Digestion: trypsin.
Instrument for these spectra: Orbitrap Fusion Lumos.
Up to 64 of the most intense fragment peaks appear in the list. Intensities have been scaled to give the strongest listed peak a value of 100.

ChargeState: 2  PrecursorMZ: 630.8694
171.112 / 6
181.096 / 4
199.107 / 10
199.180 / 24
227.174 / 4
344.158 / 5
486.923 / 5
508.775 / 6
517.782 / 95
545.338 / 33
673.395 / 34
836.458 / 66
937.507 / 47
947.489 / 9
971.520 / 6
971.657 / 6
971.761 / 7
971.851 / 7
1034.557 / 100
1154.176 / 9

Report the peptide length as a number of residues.
11 residues.

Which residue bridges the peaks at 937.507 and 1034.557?
The step is 97.050; proline (P) has residue mass 97.053 and matches it.

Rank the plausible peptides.
1) LLPTYQSVIAR - 0.99

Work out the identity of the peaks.
545.338: y5
673.395: y6
836.458: y7
937.507: y8
1034.557: y9
517.782: y9++
227.174: b2
508.775: y9-H2O++
199.180: a2
171.112: int. PT-CO
181.096: int. PT-H2O
199.107: int. PT

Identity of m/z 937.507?
The signal at m/z 937.507 is annotated y8: the last 8 residues (TYQSVIAR), charge 1+.